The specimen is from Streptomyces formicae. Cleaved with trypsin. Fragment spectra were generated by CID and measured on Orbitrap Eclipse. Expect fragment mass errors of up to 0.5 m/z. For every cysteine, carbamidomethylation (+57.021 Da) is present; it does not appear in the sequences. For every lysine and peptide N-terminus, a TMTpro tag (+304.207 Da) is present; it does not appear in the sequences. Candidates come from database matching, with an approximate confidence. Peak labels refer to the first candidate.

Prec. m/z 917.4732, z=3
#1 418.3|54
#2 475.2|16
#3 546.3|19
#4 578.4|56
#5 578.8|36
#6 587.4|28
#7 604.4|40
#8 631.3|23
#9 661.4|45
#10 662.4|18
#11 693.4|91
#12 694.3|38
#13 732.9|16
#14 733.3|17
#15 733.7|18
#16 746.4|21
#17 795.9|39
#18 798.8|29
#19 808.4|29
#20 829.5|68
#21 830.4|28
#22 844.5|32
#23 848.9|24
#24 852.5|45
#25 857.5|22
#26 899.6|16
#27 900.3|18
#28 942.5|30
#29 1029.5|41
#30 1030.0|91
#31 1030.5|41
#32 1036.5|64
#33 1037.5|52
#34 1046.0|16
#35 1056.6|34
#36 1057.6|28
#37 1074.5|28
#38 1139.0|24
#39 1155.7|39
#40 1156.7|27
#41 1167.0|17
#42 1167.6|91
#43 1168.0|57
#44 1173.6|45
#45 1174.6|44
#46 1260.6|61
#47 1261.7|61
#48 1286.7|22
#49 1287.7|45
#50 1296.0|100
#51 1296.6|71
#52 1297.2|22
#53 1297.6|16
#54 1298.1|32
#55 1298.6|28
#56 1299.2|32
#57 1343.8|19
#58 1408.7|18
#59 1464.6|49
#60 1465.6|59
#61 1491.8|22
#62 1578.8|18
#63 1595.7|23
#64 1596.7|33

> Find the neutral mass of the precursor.
2749.398 Da, calculated as (m/z − 1.00728) × 3.

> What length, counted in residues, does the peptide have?
The peptide has 23 residues.

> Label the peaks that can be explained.
475.2: y5+
546.3: y6+
693.4: y7+
808.4: y8+
1036.5: y10+
1173.6: y11+
587.4: y11++
1260.6: y12+
1464.6: y14+
733.3: y14++
1595.7: y15+
798.8: y15++
1046.0: y20++
604.4: b2+
661.4: b3+
829.5: b5+
942.5: b6+
1056.6: b7+
1155.7: b8+
1286.7: b9+
1343.8: b10+
1030.0: b16++
1139.0: b18++
848.9: b13-H2O++
418.3: b1+ or y4+
1167.0: y22++ or b19++
662.4: b3+ M+1
694.3: y7+ M+1
830.4: b5+ M+1
1037.5: y10+ M+1
1057.6: b7+ M+1
1156.7: b8+ M+1
1261.7: y12+ M+1

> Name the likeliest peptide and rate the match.
LWGPALNVMGFSHDLDFAGATAR
How sure: almost certain
Also possible: none

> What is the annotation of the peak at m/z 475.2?
Ion y5+ is the peak at m/z 475.2: the last 5 residues (GATAR), charge 1+.

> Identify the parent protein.
Siderophore biosynthesis non-ribosomal peptide synthetase modules, Bacillibactin synthetase component F (KY5_0303c, A0A291Q0R2), residues 353 to 375.

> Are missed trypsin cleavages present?
No, none.

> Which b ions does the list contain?
b2, b3, b5, b6, b7, b8, b9, b10, b16 and b18.